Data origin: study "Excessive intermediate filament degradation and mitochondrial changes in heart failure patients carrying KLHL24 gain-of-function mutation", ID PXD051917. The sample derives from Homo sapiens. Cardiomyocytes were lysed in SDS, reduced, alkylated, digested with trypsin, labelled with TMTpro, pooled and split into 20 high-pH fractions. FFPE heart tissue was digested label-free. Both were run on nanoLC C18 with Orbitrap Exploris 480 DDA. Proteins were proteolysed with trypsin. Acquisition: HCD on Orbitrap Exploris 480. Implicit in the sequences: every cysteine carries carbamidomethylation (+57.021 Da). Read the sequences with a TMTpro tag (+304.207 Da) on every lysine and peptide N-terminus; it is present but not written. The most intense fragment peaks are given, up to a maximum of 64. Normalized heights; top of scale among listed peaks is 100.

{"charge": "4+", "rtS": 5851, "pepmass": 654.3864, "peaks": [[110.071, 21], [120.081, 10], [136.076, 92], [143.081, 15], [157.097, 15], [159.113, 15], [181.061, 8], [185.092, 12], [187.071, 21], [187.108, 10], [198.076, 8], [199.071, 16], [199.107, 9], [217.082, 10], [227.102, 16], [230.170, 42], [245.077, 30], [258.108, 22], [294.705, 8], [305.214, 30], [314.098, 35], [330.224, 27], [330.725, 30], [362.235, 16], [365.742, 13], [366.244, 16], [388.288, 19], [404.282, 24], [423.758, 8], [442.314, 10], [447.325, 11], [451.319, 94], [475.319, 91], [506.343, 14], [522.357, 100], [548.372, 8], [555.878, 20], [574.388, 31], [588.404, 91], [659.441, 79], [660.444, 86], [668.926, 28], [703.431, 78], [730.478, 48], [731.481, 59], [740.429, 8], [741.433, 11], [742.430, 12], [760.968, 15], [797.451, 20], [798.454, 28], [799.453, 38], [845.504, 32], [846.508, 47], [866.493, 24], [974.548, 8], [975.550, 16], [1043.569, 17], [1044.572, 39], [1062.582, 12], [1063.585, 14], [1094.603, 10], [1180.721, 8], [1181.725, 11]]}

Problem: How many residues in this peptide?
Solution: The peptide is 15 residues long.

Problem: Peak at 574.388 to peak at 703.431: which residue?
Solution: The distance between the peaks is 129.043, which fits the residue mass of glutamate (E), 129.043.

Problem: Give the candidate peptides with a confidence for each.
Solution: VAVEYLDPSPEVQKK, confident, 99%

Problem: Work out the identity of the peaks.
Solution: 451.319 (y1); 442.314 (y2^2); 506.343 (y3^2); 555.878 (y4^2); 668.926 (y6^2); 760.968 (y8^2); 404.282 (b1); 475.319 (b2); 574.388 (b3); 703.431 (b4); 866.493 (b5); 1094.603 (b7); 447.325 (a2); 136.076 (immonium Y); 305.214 (cleaved tag)
Another precursor seems to contribute: GILAADESVGSMAK/3 at m/z 653.04, with 522.357 (y2); 588.404 (b3); 659.441 (b4); 730.478 (b5); 740.429 (y4); 797.451 (y5); 845.504 (b6); 974.548 (b7)